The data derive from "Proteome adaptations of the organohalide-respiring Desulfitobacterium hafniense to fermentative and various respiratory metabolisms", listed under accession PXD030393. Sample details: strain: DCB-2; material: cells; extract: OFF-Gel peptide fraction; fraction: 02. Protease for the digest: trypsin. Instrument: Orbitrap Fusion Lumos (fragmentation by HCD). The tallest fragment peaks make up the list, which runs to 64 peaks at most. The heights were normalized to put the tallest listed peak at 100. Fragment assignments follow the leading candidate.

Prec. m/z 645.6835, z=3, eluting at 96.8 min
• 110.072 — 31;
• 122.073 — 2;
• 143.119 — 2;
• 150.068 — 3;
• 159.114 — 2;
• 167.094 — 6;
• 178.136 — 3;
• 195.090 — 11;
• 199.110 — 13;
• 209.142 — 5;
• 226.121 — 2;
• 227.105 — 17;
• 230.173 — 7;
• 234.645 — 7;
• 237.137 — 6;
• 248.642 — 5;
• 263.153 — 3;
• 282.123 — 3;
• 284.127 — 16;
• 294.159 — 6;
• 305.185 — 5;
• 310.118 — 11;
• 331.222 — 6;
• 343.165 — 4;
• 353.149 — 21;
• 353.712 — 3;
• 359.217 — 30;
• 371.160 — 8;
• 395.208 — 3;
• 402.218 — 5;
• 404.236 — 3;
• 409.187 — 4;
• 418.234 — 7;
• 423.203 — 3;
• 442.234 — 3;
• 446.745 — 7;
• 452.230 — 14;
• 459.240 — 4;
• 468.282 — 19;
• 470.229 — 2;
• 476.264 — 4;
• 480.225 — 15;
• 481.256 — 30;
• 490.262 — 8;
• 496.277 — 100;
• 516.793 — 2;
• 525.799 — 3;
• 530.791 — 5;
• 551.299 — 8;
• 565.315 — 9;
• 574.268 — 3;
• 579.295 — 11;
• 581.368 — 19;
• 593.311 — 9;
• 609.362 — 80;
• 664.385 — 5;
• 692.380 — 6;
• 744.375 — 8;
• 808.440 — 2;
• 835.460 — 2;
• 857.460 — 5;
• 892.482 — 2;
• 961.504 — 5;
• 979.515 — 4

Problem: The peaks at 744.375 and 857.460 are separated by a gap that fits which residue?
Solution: The gap equals 113.085 and corresponds to leucine or isoleucine (L/I), which has a residue mass of 113.084.

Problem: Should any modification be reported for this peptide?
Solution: Yes, a TMT 6/10/11-plex tag on the N-terminus.

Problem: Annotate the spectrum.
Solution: 402.218 y3; 459.240 y4; 574.268 y5; 744.375 y7; 857.460 y8; 359.217 b1; 496.277 b2; 248.642 b2^2; 609.362 b3; 305.185 b3^2; 353.712 b4^2; 835.460 b5; 418.234 b5^2; 892.482 b6; 446.745 b6^2; 979.515 b7; 490.262 b7^2; 961.504 b7-H2O; 481.256 b7-H2O^2; 530.791 b8-H2O^2; 331.222 a1; 468.282 a2; 581.368 a3; 167.094 GH-CO internal; 195.090 GH internal; 199.110 PE-CO internal; 209.142 HV-CO internal; 227.105 PE internal; 237.137 HV internal; 284.127 PEG internal; 294.159 GHV internal; 310.118 DGH internal; 343.165 GLDG internal; 371.160 PEGS internal; 409.187 DGHV internal; 423.203 LDGH internal; 470.229 PEGSV internal; 110.072 immonium H; 230.173 whole tag

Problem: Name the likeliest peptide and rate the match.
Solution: [TMT6plex]-EHLPEGSVLGLDGHVF [99%]

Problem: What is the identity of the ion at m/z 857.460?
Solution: You are looking at y8 at m/z 857.460, which corresponds to the last 8 residues (LGLDGHVF), charge 1+.

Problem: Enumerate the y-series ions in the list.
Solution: y3, y4, y5, y7 and y8.

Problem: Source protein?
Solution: Peptidase M24 (Dhaf_4587, B8FWU0), residues 102 to 117.

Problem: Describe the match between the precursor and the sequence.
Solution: The calculated m/z comes out at 645.6773, for an error of +9.6 ppm.